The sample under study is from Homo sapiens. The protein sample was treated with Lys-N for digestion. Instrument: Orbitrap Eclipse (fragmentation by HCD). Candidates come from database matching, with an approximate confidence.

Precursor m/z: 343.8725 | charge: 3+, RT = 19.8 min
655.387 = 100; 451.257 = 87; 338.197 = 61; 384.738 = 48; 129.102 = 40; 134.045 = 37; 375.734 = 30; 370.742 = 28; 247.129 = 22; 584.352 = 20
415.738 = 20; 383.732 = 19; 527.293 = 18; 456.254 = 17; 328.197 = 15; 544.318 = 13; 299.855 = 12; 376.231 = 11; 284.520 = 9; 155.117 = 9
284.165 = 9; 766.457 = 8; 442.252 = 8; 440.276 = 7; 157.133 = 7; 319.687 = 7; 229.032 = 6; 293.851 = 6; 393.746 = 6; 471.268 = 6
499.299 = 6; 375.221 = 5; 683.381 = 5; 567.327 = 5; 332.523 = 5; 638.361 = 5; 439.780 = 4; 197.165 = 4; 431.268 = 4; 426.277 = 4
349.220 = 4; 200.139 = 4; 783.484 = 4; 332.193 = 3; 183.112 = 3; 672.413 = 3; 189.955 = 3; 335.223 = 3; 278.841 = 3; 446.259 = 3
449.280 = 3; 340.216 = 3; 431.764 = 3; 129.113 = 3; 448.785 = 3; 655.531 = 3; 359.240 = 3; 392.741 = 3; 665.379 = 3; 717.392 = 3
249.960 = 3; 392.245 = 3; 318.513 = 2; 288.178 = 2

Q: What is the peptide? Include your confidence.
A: KALRDAKLD (prob. 99%)

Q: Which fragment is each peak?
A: b6 = 655.39; y8²⁺ = 451.26; precursor-NH3³⁺ = 338.20; y1 = 134.05; y2 = 247.13; b5 = 584.35; y7²⁺ = 415.74; b7-NH3²⁺ = 383.73; int(ALRD) = 456.25; b6²⁺ = 328.20; b5-NH3²⁺ = 284.17; b7-NH3 = 766.46; y8-H2O²⁺ = 442.25; b8-NH3²⁺ = 440.28; b6-NH3²⁺ = 319.69; int(RDAK) = 471.27; y3 = 375.22; b5-NH3 = 567.33; b6-NH3 = 638.36; b8-H2O²⁺ = 439.78; b2 = 200.14; b7 = 783.48; b2-NH3 = 183.11; y4 = 446.26; R immonium = 129.11; b8²⁺ = 448.79; y6 = 717.39; b7²⁺ = 392.25